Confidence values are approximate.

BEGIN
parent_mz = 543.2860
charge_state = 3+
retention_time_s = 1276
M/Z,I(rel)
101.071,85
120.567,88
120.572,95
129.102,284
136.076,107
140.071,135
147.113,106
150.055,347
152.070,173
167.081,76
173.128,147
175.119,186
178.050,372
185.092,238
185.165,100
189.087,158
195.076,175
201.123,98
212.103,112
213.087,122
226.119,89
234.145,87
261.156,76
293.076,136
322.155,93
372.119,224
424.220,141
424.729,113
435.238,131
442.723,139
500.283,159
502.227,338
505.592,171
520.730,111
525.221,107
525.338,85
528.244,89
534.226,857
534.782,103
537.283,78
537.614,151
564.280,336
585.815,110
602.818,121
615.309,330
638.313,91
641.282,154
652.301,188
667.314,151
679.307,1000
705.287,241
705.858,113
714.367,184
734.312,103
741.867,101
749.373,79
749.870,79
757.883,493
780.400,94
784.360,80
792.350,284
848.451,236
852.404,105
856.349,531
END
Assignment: LSQEH[+57.0215]KPLVDYNK, 60%; or LSQEHK[+57.0215]PLVDYNK, 25%; or none of these, 15%
The doubt is over which residue is modified.
Peaks accounted for (best match): {"101.07": "imm. Q", "129.10": "y1-H2O", "136.08": "imm. Y", "147.11": "y1", "173.13": "a2", "201.12": "b2", "261.16": "y2", "424.22": "y3", "424.73": "y7++", "505.59": "y12+++", "537.28": "parent-H2O+++", "537.61": "parent-NH3+++", "585.82": "y9++", "602.82": "b10++", "638.31": "y5", "652.30": "b5", "705.86": "y11-NH3++", "714.37": "y11++", "749.37": "y12-NH3++", "749.87": "y12-NH3++ M+1", "757.88": "y12++", "780.40": "b6", "848.45": "y7"}

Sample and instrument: Sample source (organism): Caenorhabditis elegans. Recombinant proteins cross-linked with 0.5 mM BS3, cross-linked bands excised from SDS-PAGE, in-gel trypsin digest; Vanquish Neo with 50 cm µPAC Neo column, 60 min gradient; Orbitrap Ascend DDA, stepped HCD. Sample details: treatment: BS3 cross-linking; dose: 0.5 mM BS3; extract: in-gel trypsin digest of cross-linked bands. Protease: trypsin. What were the spectra measured on? Orbitrap Ascend.